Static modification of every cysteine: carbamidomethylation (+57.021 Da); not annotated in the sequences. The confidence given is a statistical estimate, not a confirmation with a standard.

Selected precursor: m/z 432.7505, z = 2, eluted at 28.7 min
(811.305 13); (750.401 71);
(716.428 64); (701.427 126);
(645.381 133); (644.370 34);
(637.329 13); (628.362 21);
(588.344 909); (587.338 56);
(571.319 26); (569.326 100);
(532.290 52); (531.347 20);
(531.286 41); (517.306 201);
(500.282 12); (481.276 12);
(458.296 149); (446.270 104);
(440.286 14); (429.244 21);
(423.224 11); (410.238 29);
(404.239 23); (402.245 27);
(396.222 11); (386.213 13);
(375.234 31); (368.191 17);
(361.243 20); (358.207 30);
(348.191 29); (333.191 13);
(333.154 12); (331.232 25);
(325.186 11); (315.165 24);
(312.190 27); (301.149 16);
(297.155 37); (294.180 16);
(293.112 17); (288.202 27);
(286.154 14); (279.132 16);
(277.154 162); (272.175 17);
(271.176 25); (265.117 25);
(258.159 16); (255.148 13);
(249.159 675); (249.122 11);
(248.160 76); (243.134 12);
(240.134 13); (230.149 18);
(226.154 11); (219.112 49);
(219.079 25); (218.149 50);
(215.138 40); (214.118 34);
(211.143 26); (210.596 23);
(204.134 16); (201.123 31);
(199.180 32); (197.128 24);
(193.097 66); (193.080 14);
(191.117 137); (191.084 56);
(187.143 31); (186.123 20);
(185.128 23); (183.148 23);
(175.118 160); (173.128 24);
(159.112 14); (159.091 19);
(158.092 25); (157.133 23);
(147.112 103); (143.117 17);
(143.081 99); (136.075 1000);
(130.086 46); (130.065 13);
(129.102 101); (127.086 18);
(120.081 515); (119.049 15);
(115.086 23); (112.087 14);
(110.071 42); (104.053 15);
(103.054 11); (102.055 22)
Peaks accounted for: 112.087 [imm(R-NH3)], 115.086 [internal AA-CO], 136.075 [imm(Y)], 143.081 [internal AA], 157.133 [internal LA-CO], 158.092 [y1-NH3], 173.128 [internal SL-CO], 175.118 [y1], 185.128 [internal LA], 201.123 [internal SL], 214.118 [internal AAA], 249.159 [a2], 271.176 [y2-NH3], 277.154 [b2], 288.202 [y2], 301.149 [internal AAAS], 348.191 [b3], 358.207 [y3-NH3], 375.234 [y3], 429.244 [y4-NH3], 446.270 [y4], 500.282 [y5-NH3], 517.306 [y5], 571.319 [y6-NH3], 588.344 [y6], 701.427 [y7]
Proposed sequence: YLAAASLR 0.99
Modified residues: none
Formula: C39H65N11O11
Calculated monoisotopic mass: 863.4865 Da
Precursor error: -0.1 ppm
Explained intensity: 57%
Order not shown by the fragments: none

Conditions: Taxon: Actinia fragacea. Recorded for this sample: material: nematocysts; extract: SDT buffer protein extract, trypsin digest. Cleavage enzyme: trypsin. These spectra were measured on Q Exactive HF.